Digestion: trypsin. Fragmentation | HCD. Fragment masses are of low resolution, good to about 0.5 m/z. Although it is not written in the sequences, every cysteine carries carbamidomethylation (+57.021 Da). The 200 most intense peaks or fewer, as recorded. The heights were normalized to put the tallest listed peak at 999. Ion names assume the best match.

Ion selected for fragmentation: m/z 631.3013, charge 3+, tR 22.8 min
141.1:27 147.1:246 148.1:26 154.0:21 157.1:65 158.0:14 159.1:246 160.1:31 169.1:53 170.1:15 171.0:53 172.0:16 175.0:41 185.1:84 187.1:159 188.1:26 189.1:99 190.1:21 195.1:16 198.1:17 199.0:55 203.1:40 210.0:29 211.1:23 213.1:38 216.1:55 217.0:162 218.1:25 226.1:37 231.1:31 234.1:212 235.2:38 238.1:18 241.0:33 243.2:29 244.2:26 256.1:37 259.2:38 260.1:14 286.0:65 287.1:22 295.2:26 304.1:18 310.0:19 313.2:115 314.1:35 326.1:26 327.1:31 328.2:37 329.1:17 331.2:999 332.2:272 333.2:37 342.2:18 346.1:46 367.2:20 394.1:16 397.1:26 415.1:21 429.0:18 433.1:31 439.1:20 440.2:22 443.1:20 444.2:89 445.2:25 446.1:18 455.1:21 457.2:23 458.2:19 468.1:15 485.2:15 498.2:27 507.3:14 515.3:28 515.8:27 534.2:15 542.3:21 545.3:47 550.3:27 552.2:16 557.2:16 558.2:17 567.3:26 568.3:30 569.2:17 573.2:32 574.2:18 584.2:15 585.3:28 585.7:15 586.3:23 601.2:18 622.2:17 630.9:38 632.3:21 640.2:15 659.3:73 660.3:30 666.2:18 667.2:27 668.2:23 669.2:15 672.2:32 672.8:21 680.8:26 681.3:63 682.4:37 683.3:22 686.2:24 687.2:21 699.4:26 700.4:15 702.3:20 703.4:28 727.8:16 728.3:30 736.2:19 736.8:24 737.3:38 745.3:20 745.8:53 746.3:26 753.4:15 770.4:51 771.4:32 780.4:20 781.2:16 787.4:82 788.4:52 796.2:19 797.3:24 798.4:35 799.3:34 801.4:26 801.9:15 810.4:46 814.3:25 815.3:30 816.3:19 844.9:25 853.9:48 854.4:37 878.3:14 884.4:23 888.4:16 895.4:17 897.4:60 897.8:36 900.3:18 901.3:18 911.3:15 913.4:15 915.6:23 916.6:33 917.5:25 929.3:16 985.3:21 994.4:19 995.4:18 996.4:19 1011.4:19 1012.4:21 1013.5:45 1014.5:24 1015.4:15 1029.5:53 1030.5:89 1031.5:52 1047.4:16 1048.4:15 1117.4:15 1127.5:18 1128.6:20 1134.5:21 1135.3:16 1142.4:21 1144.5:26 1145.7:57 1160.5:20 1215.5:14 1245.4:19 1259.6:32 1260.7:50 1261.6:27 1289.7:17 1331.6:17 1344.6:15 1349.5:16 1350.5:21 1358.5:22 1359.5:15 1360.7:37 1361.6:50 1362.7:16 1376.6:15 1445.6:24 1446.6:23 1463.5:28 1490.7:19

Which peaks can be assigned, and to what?
147.1 → y1 +K
234.1 → y2 +S
331.2 → y3 +P
444.2 → y4 +L
545.3 → y5 +T
659.3 → y6 +N
787.4 → y7 +Q
915.6 → y8 +K
1029.5 → y9 +N
1144.5 → y10 +D
1259.6 → y11 +D
1360.7 → y12 +T
680.8 → y12²⁺
745.3 → y13²⁺ +E
187.1 → b2 +VS
216.1 → y2-H2O
217.0 → y2-NH3
313.2 → y3-H2O
169.1 → b2-H2O
256.1 → b3-H2O
159.1 → a2
445.2 → y4 iso1
660.3 → y6 iso1
788.4 → y7 iso1

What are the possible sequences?
VSSEETDDNKQNTLPSK - very high

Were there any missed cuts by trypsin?
1; cleavage was missed after K10.

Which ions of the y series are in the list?
y1, y2, y3, y4, y5, y6, y7, y8, y9, y10, y11, y12 and y13.

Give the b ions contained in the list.
b2.

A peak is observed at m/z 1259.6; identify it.
m/z 1259.6 corresponds to y11, i.e. the last 11 residues (DDNKQNTLPSK), charge 1+.